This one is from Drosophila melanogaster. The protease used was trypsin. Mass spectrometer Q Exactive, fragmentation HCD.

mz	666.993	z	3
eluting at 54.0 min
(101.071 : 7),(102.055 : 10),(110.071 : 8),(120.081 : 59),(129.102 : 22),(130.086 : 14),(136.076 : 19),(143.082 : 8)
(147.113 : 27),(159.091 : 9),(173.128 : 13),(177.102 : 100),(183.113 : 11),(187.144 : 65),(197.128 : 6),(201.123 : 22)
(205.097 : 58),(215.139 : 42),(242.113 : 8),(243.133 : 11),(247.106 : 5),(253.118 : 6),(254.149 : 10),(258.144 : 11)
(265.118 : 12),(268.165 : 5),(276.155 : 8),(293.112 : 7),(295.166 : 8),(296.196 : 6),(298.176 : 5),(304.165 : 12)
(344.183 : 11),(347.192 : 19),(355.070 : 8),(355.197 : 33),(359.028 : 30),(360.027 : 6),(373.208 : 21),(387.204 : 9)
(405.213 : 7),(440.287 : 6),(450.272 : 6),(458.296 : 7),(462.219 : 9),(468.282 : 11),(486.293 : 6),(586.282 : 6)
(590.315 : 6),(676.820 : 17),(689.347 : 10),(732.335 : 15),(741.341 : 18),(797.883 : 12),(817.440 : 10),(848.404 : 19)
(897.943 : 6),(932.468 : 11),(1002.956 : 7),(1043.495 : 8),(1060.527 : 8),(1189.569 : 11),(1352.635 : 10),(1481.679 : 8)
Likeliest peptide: GFVTIEYEQDKNLDAEK 99%
Intensity explained: 77% | Precursor neutral mass: 1997.957 Da | Order not fixed by the main ion series: G1-F2, N12-L13
Assigned peaks:
147.113,y1
276.155,y2
347.192,y3
462.219,y4
689.347,y6
817.440,y7
932.468,y8
1060.527,y9
1189.569,y10
1352.635,y11
676.820,y11++
1481.679,y12
741.341,y12++
797.883,y13++
848.404,y14++
897.943,y15++
205.097,b2
304.165,b3
405.213,b4
129.102,y1-H2O
130.086,y1-NH3
258.144,y2-H2O
1043.495,y9-NH3
586.282,y10-H2O++
732.335,y12-H2O++
387.204,b4-H2O
177.102,a2
173.128,int VT-CO
183.113,int VT-H2O
187.144,int TI-CO
197.128,int TI-H2O
201.123,int VT
215.139,int TI
243.133,int IE
265.118,int EY-CO
293.112,int EY
344.183,int TIE
101.071,immonium Q
102.055,immonium E
120.081,immonium F
136.076,immonium Y